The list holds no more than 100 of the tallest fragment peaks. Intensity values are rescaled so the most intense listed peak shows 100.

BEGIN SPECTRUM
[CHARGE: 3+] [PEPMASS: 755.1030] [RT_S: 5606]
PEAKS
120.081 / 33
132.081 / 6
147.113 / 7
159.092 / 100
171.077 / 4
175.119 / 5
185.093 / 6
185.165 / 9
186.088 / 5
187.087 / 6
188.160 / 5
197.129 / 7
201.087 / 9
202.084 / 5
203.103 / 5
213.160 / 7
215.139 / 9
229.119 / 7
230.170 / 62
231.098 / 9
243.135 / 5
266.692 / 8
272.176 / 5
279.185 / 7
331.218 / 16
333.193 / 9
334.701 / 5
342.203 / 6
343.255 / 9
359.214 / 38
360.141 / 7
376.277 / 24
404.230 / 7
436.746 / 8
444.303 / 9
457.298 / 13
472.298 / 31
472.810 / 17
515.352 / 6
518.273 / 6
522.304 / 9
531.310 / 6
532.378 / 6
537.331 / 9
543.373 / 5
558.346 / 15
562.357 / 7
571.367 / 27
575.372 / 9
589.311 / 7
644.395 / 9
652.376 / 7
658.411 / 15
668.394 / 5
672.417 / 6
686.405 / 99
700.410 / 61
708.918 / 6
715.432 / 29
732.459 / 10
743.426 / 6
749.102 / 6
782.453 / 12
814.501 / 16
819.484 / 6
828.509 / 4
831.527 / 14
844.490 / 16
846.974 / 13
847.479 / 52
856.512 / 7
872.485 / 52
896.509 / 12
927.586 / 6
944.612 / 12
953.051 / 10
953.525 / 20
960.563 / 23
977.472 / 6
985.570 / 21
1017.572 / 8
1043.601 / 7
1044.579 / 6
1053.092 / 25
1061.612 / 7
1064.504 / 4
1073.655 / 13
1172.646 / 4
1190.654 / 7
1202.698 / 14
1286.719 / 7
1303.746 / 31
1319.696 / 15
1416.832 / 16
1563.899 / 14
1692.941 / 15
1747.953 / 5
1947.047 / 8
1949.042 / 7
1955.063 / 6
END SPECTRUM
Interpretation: [TMT6plex]-ELVEFLTEEIVAERK[TMT6plex]
Confidence: 99%
PTMs: a TMT 6/10/11-plex tag on the N-terminus and a TMT 6/10/11-plex tag on K15; Mass error: -0.2 ppm; Backbone bonds with an ion: 14 of 14; Observed mass: 2262.287 Da
Matched peaks: 120.081 immonium F, 185.165 int. LV-CO, 197.129 int. LT-H2O, 201.087 int. AE, 203.103 int. TE-CO, 213.160 int. LV, 215.139 int. LT, 229.119 int. VE, 230.170 tag ion, 231.098 int. TE, 243.135 int. EI, 266.692 y(2)++, 331.218 y(3)++, 342.203 int. LVE, 359.214 b(1)+, 360.141 int. TEE, 376.277 y(1)+, 444.303 a(2)+, 472.298 b(2)+, 472.810 y(6)++, 515.352 y(2)-NH3+, 532.378 y(2)+, 537.331 y(7)++, 543.373 a(3)+, 571.367 b(3)+, 644.395 y(3)-NH3+, 652.376 y(9)++, 672.417 a(4)+, 700.410 b(4)+, 708.918 y(10)++, 715.432 y(4)-NH3+, 732.459 y(4)+, 749.102 prec-H2O+++, 782.453 y(11)++, 814.501 y(5)-NH3+, 819.484 a(5)+, 831.527 y(5)+, 846.974 y(12)++, 847.479 b(5)+, 896.509 y(13)++, 927.586 y(6)-NH3+, 944.612 y(6)+, 953.051 y(14)++, 960.563 b(6)+, 1043.601 b(7)-H2O+, 1061.612 b(7)+, 1073.655 y(7)+, 1172.646 b(8)-H2O+, 1190.654 b(8)+, 1202.698 y(8)+, 1286.719 y(9)-NH3+, 1303.746 y(9)+, 1319.696 b(9)+, 1416.832 y(10)+, 1563.899 y(11)+, 1692.941 y(12)+

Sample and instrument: The analysed material came from Drosophila melanogaster. Conditions of this sample: extract: iPOND streptavidin pull-down of EdU-labelled nascent chromatin; multiplexed conditions: EdU pulse and thymidine chase replicates. The digest was prepared with trypsin. The technique used to fragment the peptides was HCD.